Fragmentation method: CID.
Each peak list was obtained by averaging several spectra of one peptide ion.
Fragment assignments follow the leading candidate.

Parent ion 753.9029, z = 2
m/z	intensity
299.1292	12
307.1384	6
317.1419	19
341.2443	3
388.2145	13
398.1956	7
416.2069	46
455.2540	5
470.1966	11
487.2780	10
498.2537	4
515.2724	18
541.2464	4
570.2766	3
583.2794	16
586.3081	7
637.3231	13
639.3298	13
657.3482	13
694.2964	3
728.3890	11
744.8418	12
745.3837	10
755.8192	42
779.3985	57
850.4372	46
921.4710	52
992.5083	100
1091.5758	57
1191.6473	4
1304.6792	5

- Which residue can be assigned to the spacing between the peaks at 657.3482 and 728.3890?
  Observed difference: 71.0408. Matching residue: alanine (A). Residue mass: 71.0371.

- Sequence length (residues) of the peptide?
  Peptide length = 14 residues.

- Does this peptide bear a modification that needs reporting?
  Reportable modification: yes; carbamidomethylation on C13.

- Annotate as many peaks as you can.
  - y2 +C(cam)K, 307.1384
- y3 +Y, 470.1966
- y4 +L, 583.2794
- y6 +PV, 779.3985
- y7 +A, 850.4372
- y8 +A, 921.4710
- y9 +A, 992.5083
- y10 +V, 1091.5758
- y12 +NV, 1304.6792
- b3 +TTN, 317.1419
- b4 +V, 416.2069
- b5 +V, 515.2724
- b6 +A, 586.3081
- b7 +A, 657.3482
- b8 +A, 728.3890
- b3-H2O, 299.1292
- b4-H2O, 398.1956
- b5-NH3, 498.2537
- b7-H2O, 639.3298
- a4, 388.2145
- a5, 487.2780
- prec-NH3++, 745.3837

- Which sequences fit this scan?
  {"TTNVVAAAPVLYC(cam)K": "99%"}

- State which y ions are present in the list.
  y2, y3, y4, y6, y7, y8, y9, y10 and y12.

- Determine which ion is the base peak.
  m/z: 992.5083 | Ion: y9 | Description: the last 9 residues (AAAPVLYCK), charge 1+